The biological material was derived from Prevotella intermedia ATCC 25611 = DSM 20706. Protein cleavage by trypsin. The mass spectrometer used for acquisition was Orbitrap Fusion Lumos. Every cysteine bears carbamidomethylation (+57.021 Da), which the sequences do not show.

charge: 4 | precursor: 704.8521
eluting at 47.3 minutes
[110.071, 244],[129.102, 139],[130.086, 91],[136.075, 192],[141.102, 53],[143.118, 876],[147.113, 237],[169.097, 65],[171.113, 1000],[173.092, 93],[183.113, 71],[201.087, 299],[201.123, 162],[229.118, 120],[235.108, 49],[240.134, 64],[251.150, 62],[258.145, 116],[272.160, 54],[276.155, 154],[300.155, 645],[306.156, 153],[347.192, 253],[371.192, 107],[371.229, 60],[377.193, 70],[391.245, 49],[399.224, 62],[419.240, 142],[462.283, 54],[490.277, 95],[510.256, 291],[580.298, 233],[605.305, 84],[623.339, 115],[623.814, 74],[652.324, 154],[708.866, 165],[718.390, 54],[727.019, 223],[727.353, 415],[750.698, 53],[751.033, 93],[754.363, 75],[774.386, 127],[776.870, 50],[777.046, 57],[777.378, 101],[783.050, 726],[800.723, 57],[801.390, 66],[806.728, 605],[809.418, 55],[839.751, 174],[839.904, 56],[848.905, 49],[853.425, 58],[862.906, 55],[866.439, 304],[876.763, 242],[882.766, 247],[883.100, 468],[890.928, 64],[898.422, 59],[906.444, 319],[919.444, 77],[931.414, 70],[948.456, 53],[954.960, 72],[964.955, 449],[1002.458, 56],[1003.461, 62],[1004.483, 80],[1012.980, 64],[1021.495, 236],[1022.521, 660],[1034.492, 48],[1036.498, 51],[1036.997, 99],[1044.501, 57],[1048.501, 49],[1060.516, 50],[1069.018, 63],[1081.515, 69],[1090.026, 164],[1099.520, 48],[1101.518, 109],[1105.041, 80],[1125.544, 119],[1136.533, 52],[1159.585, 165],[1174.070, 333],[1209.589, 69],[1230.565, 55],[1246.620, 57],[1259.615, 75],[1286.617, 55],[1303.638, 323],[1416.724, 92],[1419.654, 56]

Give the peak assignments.
110.071,H immonium
129.102,y1-18
130.086,y1-17
136.075,Y immonium
141.102,internal-AP-28
143.118,a2
147.113,y1
169.097,internal-AP
171.113,b2
173.092,internal-AE-28
201.087,internal-AE
201.123,internal-EV-28
229.118,internal-EV
235.108,internal-YA
240.134,internal-APA
251.150,internal-HI
258.145,y2-18
272.160,a3
276.155,y2
300.155,b3
306.156,internal-PAH
347.192,y3
371.192,internal-AEVA
371.229,a4
377.193,internal-APAH
399.224,b4
419.240,internal-PAHI
510.256,y4
580.298,y10^2
623.339,y5
623.814,y11^2
652.324,y12^2
708.866,y13^2
727.019,y19^3
727.353,y19^3 13C
750.698,y20^3
751.033,y20^3 13C
774.386,y14^2
783.050,y21^3
806.728,y22^3
809.418,y6
839.751,y23^3
839.904,y15^2
866.439,y7
882.766,y24^3
883.100,y24^3 13C
906.444,y25^3
964.955,y17^2
1004.483,b20^2
1012.980,y18-17^2
1021.495,y18^2
1022.521,y9
1081.515,y19-17^2
1090.026,y19^2
1125.544,y20^2
1159.585,y10
1174.070,y21^2
1209.589,y22^2
1246.620,y11
1286.617,y12-17
1303.638,y12
1416.724,y13

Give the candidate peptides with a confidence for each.
VAEVAPAHIYSMMIGSHGVGWIYAEK (almost certain)

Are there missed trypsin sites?
No missed sites.

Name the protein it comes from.
Clostripain family protein (D2S45_05725, A0A424Z8I3), residues 133 to 158; the same sequence is also encoded elsewhere (other genes: 3).

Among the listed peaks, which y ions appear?
y1, y2, y3, y4, y5, y6, y7, y9, y10, y11, y12, y13, y14, y15, y17, y18, y19, y20, y21, y22, y23, y24 and y25.

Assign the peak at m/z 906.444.
Assignment for m/z 906.444: y25^3, i.e. the last 25 residues (AEVAPAHIYSMMIGSHGVGWIYAEK), charge 3+.